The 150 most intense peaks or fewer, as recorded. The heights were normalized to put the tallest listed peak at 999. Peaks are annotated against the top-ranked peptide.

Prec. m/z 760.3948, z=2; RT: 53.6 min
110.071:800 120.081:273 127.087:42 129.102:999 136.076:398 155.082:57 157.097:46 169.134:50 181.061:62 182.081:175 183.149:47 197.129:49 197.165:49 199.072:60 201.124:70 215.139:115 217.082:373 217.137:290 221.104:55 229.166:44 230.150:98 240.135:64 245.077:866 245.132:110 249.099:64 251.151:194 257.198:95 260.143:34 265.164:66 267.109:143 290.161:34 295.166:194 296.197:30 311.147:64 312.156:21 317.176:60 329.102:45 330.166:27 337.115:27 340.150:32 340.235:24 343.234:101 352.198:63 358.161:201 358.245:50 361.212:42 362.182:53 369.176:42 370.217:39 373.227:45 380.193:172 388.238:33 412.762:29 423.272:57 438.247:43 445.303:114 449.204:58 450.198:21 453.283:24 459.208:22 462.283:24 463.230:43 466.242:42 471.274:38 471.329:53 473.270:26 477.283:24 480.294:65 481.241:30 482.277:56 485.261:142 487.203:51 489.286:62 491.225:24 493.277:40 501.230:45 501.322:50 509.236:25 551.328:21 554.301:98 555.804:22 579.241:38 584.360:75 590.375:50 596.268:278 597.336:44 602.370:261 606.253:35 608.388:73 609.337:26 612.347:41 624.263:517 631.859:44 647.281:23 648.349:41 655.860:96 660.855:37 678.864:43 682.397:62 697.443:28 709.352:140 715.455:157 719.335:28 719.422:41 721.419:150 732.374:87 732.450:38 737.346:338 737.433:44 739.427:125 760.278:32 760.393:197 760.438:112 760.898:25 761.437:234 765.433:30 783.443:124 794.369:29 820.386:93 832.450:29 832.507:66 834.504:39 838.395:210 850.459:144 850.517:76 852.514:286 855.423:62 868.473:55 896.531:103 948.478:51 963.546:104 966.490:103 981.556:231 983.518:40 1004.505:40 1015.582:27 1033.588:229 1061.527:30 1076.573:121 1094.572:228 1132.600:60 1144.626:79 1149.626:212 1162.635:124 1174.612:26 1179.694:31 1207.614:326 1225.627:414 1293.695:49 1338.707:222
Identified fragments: 182.081 y1 +Y, 295.166 y2 +L, 554.301 y4 +KM, 682.397 y5 +K, 783.443 y6 +T, 896.531 y7 +L, 1033.588 y8 +H, 1162.635 y9 +E, 245.077 b2 +DE, 358.161 b3 +L, 487.203 b4 +E, 624.263 b5 +H, 737.346 b6 +L, 369.176 b6++, 838.395 b7 +T, 966.490 b8 +K, 1225.627 b10 +KM, 1338.707 b11 +L, 765.433 y6-H2O, 1015.582 y8-H2O, 1144.626 y9-H2O, 340.150 b3-H2O, 606.253 b5-H2O, 719.335 b6-H2O, 820.386 b7-H2O, 948.478 b8-H2O, 1076.573 b9-H2O, 1207.614 b10-H2O, 660.855 b11-H2O++, 217.082 a2, 330.166 a3, 459.208 a4, 596.268 a5, 709.352 a6, 760.393 precursor++, 197.129 internal LT-H2O, 215.139 internal LT, 217.137 internal ML-CO, 230.150 internal TK, 245.132 internal ML, 249.099 internal EH-H2O, 251.151 internal HL, 257.198 internal KK, 260.143 internal KM, 267.109 internal EH, 340.235 internal TKK-H2O, 343.234 internal LTK, 352.198 internal HLT, 358.245 internal TKK, 362.182 internal LEH-H2O, 373.227 internal KML, 380.193 internal LEH, 388.238 internal KKM, 471.329 internal LTKK, 480.294 internal HLTK, 481.241 internal EHLT, 489.286 internal TKKM, 493.277 internal LEHL, 501.322 internal KKML, 509.236 internal ELEH, 110.071 imm(H), 136.076 imm(Y), 760.898 precursor++ isotope
ID: DELEHLTKKMLY
Certainty: 0.99
Modified residues: none; Elemental formula: C68H110N16O21S; Matched intensity: 57%; Species: Homo sapiens; Order not fixed by the main ion series: D1-E2, K9-M10

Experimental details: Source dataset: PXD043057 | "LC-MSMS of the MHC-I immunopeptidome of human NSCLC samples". The sample derives from Homo sapiens. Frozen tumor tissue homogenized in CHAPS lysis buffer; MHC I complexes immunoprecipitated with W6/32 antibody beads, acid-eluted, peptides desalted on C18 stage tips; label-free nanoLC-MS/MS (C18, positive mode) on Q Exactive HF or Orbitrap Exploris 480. Conditions of this sample: material: lung tumor tissue; clinical group: non-small cell lung carcinoma; extract: MHC class I immunoprecipitation (W6/32), eluted peptides. Data were acquired on peptides that had not been treated with a protease.